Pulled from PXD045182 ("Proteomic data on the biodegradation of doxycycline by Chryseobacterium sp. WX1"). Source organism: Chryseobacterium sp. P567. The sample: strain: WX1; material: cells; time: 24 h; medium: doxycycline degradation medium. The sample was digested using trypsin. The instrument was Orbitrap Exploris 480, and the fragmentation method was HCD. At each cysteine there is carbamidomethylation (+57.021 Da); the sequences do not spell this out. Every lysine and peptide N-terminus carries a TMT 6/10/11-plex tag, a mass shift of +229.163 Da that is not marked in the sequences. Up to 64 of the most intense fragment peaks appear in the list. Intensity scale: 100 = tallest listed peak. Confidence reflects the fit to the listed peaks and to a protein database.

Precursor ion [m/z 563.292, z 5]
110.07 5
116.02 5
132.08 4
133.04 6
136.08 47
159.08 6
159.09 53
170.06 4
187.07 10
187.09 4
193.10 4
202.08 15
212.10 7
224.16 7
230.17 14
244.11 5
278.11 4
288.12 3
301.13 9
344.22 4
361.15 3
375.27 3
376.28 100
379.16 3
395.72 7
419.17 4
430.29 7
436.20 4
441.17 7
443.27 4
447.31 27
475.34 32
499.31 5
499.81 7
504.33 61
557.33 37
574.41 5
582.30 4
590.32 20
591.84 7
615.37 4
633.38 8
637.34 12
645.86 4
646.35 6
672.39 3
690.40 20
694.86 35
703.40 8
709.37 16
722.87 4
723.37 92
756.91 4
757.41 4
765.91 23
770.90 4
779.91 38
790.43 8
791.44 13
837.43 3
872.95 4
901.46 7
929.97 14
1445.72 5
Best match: TSIRPTLDCN(deam)GIWGGYTGEGAK
Conf.: 0.99
Calculated mass: 2811.4267 Da
Intensity explained: 75%
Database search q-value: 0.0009
Stretches of unproven order: T1-R4, P5-T6
Assigned peaks: y1 (376.28), b11²⁺ (723.37), y3 (504.33), imm. W (159.09), imm. Y (136.08), b12²⁺ (779.91), b8²⁺ (557.33), b10²⁺ (694.86), y2 (447.31), y5 (690.40), intact tag (230.17), b15²⁺ (929.97), y6 (791.44), b9²⁺ (637.34), int. GE (187.07), int. WGG (301.13), y4 (633.38), y2²⁺ (224.16), y2-NH3 (430.29), b7²⁺ (499.81), b14²⁺ (901.46), int. TG (159.08), imm. C(cam) (133.04), b11 (1445.72), int. WG (244.11), b13²⁺ (872.95), b12-H2O²⁺ (770.90), y4-H2O (615.37), b6²⁺ (443.27), int. GGY (278.11), b4²⁺ (344.22), int. TGE (288.12), int. GGYT (379.16), y5-H2O (672.39)